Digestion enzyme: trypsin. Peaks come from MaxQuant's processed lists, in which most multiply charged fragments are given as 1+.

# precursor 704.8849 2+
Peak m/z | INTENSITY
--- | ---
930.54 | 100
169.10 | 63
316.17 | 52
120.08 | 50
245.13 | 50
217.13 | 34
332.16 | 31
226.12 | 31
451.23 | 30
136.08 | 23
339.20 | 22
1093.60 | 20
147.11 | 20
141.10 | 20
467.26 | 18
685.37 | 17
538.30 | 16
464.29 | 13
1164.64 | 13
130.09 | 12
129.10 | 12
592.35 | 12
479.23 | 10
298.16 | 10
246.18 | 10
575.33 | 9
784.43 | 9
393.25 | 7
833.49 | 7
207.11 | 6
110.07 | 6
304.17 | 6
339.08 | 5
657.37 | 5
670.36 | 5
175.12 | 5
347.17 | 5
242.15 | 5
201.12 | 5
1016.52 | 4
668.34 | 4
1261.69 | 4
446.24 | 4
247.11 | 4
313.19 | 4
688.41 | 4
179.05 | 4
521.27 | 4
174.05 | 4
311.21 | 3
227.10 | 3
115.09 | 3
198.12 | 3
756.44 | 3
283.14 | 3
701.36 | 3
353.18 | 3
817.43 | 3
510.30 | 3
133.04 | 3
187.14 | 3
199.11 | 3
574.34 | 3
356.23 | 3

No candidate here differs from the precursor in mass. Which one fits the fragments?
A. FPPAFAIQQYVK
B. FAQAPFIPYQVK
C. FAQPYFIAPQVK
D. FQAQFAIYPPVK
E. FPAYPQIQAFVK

FPAYPQIQAFVK, option E.

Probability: 99%
Peaks accounted for: y8 (930.54); int(PA) (169.10); b3 (316.17); imm(F) (120.08); b2 (245.13); a2 (217.13); int(PAY) (332.16); int(PQ) (226.12); a4 (451.23); imm(Y) (136.08); int(PQI) (339.20); y9 (1093.60); y1 (147.11); int(PA-CO) (141.10); int(PQIQ) (467.26); int(PQIQAF) (685.37); int(PQIQA) (538.30); y4 (464.29); y10 (1164.64); y1-NH3 (130.09); y1-H2O (129.10); y5 (592.35); b4 (479.23); b3-H2O (298.16); y2 (246.18); y3 (393.25); y7 (833.49); int(PAYPQI) (670.36); int(QAF) (347.17); int(QI) (242.15); b9 (1016.52); y11 (1261.69); int(QAFV) (446.24); int(IQA) (313.19); int(PQ-CO) (198.12); b7 (817.43)